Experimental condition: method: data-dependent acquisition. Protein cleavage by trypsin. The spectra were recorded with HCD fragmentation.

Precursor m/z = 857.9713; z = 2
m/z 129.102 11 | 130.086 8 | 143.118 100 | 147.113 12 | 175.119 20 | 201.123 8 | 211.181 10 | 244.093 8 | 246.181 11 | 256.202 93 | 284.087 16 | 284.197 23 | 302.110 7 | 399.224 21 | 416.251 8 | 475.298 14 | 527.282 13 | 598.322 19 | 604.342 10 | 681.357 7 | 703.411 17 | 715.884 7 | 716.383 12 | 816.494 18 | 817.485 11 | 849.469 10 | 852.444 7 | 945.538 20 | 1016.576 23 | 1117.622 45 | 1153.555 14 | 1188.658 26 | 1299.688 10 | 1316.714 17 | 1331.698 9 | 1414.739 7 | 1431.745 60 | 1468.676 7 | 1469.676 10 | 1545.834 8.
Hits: {"[Carbamidomethyl]-LIDQATAEIVETAKR": 0.65}
Precursor neutral mass: 1713.928 Da
Labelled peaks: 175.119 y1, 475.298 y4, 604.342 y5, 703.411 y6, 816.494 y7, 945.538 y8, 1016.576 y9, 1117.622 y10, 1188.658 y11, 1316.714 y12, 1431.745 y13, 716.383 y13++, 284.197 b2, 399.224 b3, 527.282 b4, 598.322 b5, 1299.688 y12-NH3, 681.357 b6-H2O, 143.118 a1, 256.202 a2, 244.093 internal DQ